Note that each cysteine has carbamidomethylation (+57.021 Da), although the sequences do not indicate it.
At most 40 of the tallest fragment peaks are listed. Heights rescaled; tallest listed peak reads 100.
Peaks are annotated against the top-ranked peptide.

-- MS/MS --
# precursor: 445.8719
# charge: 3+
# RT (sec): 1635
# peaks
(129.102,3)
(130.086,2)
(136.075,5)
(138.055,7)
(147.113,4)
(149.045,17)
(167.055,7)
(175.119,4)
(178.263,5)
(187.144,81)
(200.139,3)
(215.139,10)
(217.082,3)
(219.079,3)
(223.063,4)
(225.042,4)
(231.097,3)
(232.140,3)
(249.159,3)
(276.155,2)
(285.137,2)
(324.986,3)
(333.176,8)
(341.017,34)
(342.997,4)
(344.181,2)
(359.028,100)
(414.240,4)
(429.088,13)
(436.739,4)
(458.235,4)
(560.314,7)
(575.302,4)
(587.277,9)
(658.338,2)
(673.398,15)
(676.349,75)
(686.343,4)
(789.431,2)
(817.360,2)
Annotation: 129.102 is b2 2+, 130.086 is y1-NH3, 147.113 is y1, 276.155 is y2
Peptide: KKECCAGPEEK - 0.90
Chemical formula: C53H90N16O20S2 | Theoretical neutral mass: 1334.5959 Da | Share of listed intensity explained: 2% | Bonds covered: 3 of 10 | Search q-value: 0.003 | Protein match: Pecanex-like protein (PCNX1, A0A8I5MX28) | Residues: 431-441 | Observed mass: 1334.594 Da

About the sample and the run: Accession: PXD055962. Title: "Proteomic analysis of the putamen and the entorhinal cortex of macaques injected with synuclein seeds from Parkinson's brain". Sample conditions: organism: Papio (baboon). Proteolysis was carried out with trypsin. Fragmentation: HCD; instrument: Orbitrap Fusion Lumos.